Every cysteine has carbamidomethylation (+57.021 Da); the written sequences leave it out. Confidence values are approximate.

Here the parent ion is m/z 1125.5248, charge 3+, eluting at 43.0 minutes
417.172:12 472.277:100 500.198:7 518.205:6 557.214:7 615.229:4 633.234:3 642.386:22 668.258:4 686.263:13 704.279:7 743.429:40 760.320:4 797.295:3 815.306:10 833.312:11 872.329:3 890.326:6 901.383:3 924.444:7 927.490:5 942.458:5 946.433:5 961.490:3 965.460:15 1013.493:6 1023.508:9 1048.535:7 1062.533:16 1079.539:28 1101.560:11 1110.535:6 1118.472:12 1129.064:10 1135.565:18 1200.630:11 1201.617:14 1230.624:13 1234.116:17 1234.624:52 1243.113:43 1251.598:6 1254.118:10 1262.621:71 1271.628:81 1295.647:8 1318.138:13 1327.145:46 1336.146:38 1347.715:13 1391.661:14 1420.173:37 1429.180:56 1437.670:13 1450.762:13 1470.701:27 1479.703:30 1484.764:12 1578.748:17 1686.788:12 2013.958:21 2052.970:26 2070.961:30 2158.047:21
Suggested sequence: AESETGEEGPMVTESDIQHIVSSW[Dioxidation]TGIPVEK
Reliability: 0.90
Other possibilities: -
PTMs: dioxidation on W24
Chemical formula: C143H224N36O56S
Theoretical neutral mass: 3373.5508 Da
Precursor mass error: +0.5 ppm
Cleavages seen: 16 of 30
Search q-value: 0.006
Species: Arabidopsis thaliana
Measured neutral mass: 3373.553 Da
Order taken from the database: A1-E4, G6-E7, P10-M11, T13-Q18, G26-I27, P28-K31
Peak assignments: 472.277 y4 | 642.386 y6 | 743.429 y7 | 961.490 y8 | 1048.535 y9 | 1135.565 y10 | 1234.624 y11 | 1347.715 y12 | 1484.764 y13 | 2158.047 y19 | 1079.539 y19^2 | 1129.064 y20^2 | 1243.113 y22^2 | 1271.628 y23^2 | 1336.146 y24^2 | 1429.180 y26^2 | 1479.703 y27^2 | 518.205 b5 | 704.279 b7 | 833.312 b8 | 890.326 b9 | 1234.116 y22-H2O^2 | 1262.621 y23-H2O^2 | 1327.145 y24-H2O^2 | 1391.661 y25-H2O^2 | 1420.173 y26-H2O^2 | 1470.701 y27-H2O^2 | 1578.748 y29-H2O^2 | 500.198 b5-H2O | 557.214 b6-H2O | 686.263 b7-H2O | 815.306 b8-H2O | 872.329 b9-H2O

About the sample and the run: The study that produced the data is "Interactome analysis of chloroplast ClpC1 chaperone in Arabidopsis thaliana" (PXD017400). Species: Arabidopsis thaliana. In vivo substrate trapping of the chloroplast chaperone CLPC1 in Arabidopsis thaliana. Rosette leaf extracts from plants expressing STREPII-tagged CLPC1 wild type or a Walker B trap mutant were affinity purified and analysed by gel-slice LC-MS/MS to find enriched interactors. Sample details: material: rosette leaf, StrepTactin affinity eluate. Proteolytic enzyme: trypsin. Recorded on Q Exactive.